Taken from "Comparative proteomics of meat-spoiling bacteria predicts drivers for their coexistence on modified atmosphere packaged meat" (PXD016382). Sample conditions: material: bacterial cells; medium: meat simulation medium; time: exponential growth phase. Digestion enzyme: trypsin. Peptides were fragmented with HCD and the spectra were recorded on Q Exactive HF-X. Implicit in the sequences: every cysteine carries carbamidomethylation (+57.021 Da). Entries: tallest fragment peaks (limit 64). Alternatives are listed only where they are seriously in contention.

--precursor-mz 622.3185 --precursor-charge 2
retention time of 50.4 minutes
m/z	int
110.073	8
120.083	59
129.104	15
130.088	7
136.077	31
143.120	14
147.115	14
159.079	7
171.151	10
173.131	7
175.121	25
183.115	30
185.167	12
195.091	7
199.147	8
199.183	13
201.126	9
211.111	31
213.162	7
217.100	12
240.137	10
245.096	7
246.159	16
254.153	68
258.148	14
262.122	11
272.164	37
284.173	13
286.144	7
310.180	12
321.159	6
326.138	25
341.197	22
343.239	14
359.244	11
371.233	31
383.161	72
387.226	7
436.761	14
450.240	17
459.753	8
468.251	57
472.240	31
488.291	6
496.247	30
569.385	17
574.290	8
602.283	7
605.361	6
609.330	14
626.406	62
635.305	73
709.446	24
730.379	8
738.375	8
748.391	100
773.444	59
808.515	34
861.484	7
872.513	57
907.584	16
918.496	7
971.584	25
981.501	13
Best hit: [Gln->pyro-Glu]-QVDGIIYMGHK - 0.99
Theoretical neutral mass: 1242.6067 Da
Error: +12.7 ppm
Matched intensity: 43%
Bonds covered: 9 of 10
Observed mass: 1242.622 Da
Residues whose order the peaks leave open: Q1-V2
Annotated peaks: y1 +K at 147.115 | y2 +H at 284.173 | y3 +G at 341.197 | y4 +M at 472.240 | y5 +Y at 635.305 | y6 +I at 748.391 | y7 +I at 861.484 | y8 +G at 918.496 | y8²⁺ at 459.753 | b2 +[Gln->pyro-Glu]-QV at 211.111 | b3 +D at 326.138 | b4 +G at 383.161 | b5 +I at 496.247 | b6 +I at 609.330 | y1-H2O at 129.104 | y1-NH3 at 130.088 | a2 at 183.115 | a5 at 468.251 | internal DGI at 286.144 | H immonium at 110.073 | Y immonium at 136.077
Probably mixed in: ASIVVM[Oxidation]GPLLAR, 2+, precursor 621.88. Ions: b2 at 159.079 | y1 at 175.121 | y2 at 246.159 | b3 at 272.164 | y3 at 359.244 | b4 at 371.233 | y5 at 569.385 | y6 at 626.406 | y7 at 773.444 | y8 at 872.513 | y9 at 971.584